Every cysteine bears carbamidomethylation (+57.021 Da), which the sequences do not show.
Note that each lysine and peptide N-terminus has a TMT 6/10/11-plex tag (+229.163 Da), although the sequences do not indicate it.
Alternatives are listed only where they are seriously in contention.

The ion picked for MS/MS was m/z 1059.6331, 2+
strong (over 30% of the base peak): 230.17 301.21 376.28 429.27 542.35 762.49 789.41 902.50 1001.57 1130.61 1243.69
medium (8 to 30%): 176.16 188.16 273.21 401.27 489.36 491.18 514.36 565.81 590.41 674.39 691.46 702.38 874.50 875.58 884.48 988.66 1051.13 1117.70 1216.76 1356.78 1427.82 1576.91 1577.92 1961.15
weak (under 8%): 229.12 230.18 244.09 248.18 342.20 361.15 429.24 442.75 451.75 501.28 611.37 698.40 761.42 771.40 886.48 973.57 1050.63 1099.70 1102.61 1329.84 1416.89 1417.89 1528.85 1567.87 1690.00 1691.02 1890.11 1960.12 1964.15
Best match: AQICSLVELLATTLK [0.99]
PTMs: only the fixed ones
Chemical formula: C89[13C]8H170N20[15N]2O27S
Monoisotopic mass: 2117.2536 Da
Mass error: -0.9 ppm
Explained intensity: 89%
Cleavages seen: 14 of 14
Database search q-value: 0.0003
Protein match: Conserved oligomeric Golgi complex subunit 1 (COG1, Q8WTW3)
Residues: 253-267
Taxon: Homo sapiens
Measured neutral mass: 2117.252 Da
Order taken from the database: none
Interpreted peaks: int. VE at 229.12 | intact tag at 230.17 | a1 at 273.21 | b1 at 301.21 | int. LVE at 342.20 | int. ICS at 361.15 | y1 at 376.28 | a2 at 401.27 | int. SLVE at 429.24 | b2 at 429.27 | y2 at 489.36 | a3 at 514.36 | b3 at 542.35 | y3 at 590.41 | a4 at 674.39 | y4 at 691.46 | b4 at 702.38 | a5 at 761.42 | y5 at 762.49 | b5-H2O at 771.40 | b5 at 789.41 | a6 at 874.50 | y6 at 875.58 | b6-H2O at 884.48 | b6 at 902.50 | a7 at 973.57 | y7 at 988.66 | b7 at 1001.57 | p-H2O^2 at 1050.63 | p-NH3^2 at 1051.13 | y8-H2O at 1099.70 | a8 at 1102.61 | y8 at 1117.70 | b8 at 1130.61 | y9 at 1216.76 | b9 at 1243.69 | b10 at 1356.78 | y11 at 1416.89 | y11 13C at 1417.89 | b11 at 1427.82 | b12 at 1528.85 | y12 at 1576.91 | y12 13C at 1577.92 | y13 at 1690.00

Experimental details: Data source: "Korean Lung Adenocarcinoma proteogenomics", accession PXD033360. Source organism: Homo sapiens. Sample conditions: material: lung tissue; clinical group: never-smoker lung adenocarcinoma without EGFR or ALK alteration; extract: tryptic peptides, high-pH reversed-phase fraction, global proteome; fraction: 11. The protease here was trypsin. Instrument used: Q Exactive. Fragmentation used: HCD.